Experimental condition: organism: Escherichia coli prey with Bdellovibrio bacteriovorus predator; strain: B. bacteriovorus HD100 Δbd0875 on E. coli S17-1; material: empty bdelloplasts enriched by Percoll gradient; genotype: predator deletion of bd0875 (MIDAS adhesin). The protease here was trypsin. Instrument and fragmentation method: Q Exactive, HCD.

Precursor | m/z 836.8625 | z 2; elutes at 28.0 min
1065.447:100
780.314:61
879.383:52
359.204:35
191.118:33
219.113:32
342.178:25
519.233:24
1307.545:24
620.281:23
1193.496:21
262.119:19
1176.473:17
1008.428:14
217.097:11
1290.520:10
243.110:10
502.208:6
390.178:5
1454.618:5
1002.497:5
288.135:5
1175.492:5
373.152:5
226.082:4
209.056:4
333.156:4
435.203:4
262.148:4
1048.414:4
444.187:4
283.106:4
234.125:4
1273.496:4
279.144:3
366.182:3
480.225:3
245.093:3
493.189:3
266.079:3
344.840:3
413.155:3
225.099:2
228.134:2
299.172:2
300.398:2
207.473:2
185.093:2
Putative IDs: {"FAFNQGEVC[Carbamidomethyl]TC[Carbamidomethyl]PSR": "near certain"}
Chemical formula: C70H105N21O23S2; Monoisotopic mass: 1671.7134 Da; Precursor mass error: -1.7 ppm; Matched intensity: 87%; Bond coverage: 11 of 13; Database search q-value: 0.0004; Measured neutral mass: 1671.710 Da; Peptide ends: one end was not made by the enzyme
Fragment annotation:
y9	1065.447
y6	780.314
y7	879.383
y3	359.204
a2	191.118
b2	219.113
y3-17	342.178
y4	519.233
y11	1307.545
y5	620.281
y10	1193.496
internal FN	262.119
y10-17	1176.473
y8	1008.428
y11-17	1290.520
internal NQ	243.110
y4-17	502.208
internal FNQ	390.178
y12	1454.618
y10-18	1175.492
internal AFN	333.156
y2	262.148
y9-17	1048.414
internal FN-28	234.125
b3	366.182
b4	480.225
internal PS	185.093